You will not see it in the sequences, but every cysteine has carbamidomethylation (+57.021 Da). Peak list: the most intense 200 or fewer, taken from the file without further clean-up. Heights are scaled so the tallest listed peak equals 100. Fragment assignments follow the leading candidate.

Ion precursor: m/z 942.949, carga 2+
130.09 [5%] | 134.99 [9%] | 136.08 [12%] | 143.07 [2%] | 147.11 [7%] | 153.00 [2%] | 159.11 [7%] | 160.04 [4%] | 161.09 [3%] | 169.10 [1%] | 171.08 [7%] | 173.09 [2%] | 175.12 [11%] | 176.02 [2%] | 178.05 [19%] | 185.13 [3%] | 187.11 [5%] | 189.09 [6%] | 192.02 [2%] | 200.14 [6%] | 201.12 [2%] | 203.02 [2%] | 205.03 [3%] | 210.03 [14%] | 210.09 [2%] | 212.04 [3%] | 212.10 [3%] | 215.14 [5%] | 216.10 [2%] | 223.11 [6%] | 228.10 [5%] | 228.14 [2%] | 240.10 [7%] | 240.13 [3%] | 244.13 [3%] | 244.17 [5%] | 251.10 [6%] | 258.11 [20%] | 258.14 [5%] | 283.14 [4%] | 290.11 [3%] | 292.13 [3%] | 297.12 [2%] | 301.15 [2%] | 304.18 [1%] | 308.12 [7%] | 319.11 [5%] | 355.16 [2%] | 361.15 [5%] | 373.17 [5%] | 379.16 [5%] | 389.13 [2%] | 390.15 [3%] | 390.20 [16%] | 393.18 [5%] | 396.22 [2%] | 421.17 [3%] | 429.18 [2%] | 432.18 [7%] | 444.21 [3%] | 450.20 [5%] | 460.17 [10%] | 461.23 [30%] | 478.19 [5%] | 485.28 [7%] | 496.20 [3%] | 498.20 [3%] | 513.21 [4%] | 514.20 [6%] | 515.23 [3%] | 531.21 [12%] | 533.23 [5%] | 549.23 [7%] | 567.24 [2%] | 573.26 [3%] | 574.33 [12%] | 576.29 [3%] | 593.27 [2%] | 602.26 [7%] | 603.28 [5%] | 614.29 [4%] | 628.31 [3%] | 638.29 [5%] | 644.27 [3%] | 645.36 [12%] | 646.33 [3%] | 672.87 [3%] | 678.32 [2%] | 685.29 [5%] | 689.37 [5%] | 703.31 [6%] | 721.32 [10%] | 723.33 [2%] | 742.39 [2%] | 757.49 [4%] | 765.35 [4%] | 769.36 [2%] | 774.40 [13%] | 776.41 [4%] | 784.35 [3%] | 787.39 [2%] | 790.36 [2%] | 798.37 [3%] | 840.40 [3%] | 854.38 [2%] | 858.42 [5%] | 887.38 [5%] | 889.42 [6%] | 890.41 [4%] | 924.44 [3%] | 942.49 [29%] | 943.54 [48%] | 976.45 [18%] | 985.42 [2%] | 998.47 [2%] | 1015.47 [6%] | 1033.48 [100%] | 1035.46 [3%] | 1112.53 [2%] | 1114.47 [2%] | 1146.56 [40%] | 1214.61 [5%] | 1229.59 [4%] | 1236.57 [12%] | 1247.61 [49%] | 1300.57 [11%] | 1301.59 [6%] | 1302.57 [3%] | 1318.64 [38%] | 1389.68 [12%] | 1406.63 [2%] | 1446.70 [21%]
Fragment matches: y1 +K at 147.11; y3 +NE at 390.20; y4 +A at 461.23; y5 +L at 574.33; y6 +A at 645.36; y7 +E at 774.40; y8 +D at 889.42; y9 +S at 976.45; y10 +G at 1033.48; y11 +I at 1146.56; y12 +T at 1247.61; y13 +A at 1318.64; y14 +A at 1389.68; y15 +G at 1446.70; b2 +ST at 189.09; b5 +SYG at 496.20; b6 +A at 567.24; b7 +A at 638.29; y1-NH3 at 130.09; y2-H2O at 258.14; y3-NH3 at 373.17; y4-NH3 at 444.21; y10-H2O at 1015.47; y12-H2O at 1229.59; y17-NH3++ at 840.40; y18-H2O++ at 890.41; b2-H2O at 171.08; b3-H2O at 258.11; b4-H2O at 421.17; b5-H2O at 478.19; b6-H2O at 549.23; b8-H2O at 721.32; b15-H2O at 1406.63; a2 at 161.09; internal AT at 173.09; internal AL at 185.13; internal TI at 215.14; internal SY-CO at 223.11; internal AAT at 244.13; internal SY at 251.10; internal SYG-H2O at 290.11; internal YGA at 292.13; internal SYG at 308.12; internal SYGA at 379.16; internal GSDE at 389.13; imm Y at 136.08
ID: STSYGAATIGSDEALANEK 0.99
Modified residues: none | Source protein: Serine/threonine-protein kinase AKL1 (AKL1, P38080) | Residues: 531-549 | Order not shown by the fragments: S1-T2, S3-Y4, N17-E18

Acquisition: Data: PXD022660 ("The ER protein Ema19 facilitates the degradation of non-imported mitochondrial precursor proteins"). Species in the dataset: Chlamydomonas reinhardtii and Saccharomyces cerevisiae. Conditions of this sample: material: cell lysate; medium: full medium with 2% glucose; extract: GFP-Trap co-immunoprecipitation, on-bead tryptic digest. The protease here was trypsin. Spectrometer: Q Exactive HF. Fragments with a clear isotope pattern were recalculated as singly charged ions.